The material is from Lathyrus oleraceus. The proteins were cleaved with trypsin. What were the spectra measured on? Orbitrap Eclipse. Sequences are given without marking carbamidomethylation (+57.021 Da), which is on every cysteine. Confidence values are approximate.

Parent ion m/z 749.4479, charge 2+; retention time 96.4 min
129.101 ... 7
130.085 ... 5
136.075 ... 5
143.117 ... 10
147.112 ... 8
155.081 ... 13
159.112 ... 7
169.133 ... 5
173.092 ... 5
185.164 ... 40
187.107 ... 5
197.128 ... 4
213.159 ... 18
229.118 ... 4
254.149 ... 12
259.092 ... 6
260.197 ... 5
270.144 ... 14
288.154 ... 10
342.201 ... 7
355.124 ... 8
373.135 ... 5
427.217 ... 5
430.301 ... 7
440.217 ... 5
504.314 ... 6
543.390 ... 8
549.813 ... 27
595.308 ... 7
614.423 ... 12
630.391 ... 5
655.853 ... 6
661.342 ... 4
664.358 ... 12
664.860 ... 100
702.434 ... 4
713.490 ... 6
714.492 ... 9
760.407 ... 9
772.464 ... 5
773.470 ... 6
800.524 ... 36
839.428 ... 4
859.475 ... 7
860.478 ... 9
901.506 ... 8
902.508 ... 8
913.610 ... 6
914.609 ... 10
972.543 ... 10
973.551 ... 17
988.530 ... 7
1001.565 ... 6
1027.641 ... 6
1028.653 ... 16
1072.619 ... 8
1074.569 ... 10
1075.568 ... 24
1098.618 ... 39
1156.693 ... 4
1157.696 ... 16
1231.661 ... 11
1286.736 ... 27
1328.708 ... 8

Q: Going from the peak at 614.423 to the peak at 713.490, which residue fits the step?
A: A difference of 99.067 is observed; it matches valine (V), residue mass 99.068.

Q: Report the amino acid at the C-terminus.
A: It is lysine (K).

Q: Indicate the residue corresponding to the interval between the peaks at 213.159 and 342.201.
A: Observed difference: 129.042. Matching residue: glutamate (E). Residue mass: 129.043.

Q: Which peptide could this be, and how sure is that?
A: LVEENISVALGILK (0.99)

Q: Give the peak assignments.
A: y1 147.11, y2 260.20, y4 430.30, y5 543.39, y6 614.42, y7 713.49, y8 800.52, y9 913.61, y10 1027.64, y11 1156.69, b2 213.16, b3 342.20, y1-H2O 129.10, y1-NH3 130.09, a2 185.16, int(EEN-H2O) 355.12, int(EEN) 373.14

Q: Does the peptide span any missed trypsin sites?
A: Missed cleavages: none.

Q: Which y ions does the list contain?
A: y1, y2, y4, y5, y6, y7, y8, y9, y10 and y11.

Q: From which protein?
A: Protein TIC110, chloroplastic (TIC110, O24303, Pisum sativum), residues 330 to 343 (other genes whose proteins hold it: 1).

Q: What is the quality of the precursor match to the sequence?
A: The error is -0.1 ppm relative to the theoretical m/z of 749.4480.